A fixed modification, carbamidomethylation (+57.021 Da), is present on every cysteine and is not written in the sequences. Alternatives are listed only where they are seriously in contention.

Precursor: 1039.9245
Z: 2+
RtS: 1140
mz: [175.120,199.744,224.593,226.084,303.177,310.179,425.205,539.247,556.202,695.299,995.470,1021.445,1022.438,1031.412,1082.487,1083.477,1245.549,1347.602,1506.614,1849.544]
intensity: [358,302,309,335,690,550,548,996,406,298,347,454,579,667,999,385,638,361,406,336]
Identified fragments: y9+ at 1082.487, y4+ at 539.247, precursor-NH3++ at 1031.412, y10+ at 1245.549, y2+ at 310.179, y3+ at 425.205, y12+ at 1506.614, b5-NH3+ at 556.202, b2-NH3+ at 226.084
Suggested sequence: QNTNDCTYSNDNINDYK
Estimated confidence: 90%
PTMs: only the fixed ones | Elemental formula: C83H123N25O36S | Theoretical neutral mass: 2077.8283 Da | Mass error: +2.9 ppm | Cleavages seen: 6 of 16 | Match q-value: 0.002 | Measured neutral mass: 2077.834 Da

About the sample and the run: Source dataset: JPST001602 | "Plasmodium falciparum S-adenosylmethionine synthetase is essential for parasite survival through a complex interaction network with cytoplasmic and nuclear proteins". Conditions of this sample: organism: Plasmodium falciparum; strain: NF54; extract: streptavidin pull-down of biotinylated proteins; method: nanoLC-MS/MS Orbitrap Exploris 480 DDA positive mode. The protease here was trypsin. Fragmentation | HCD.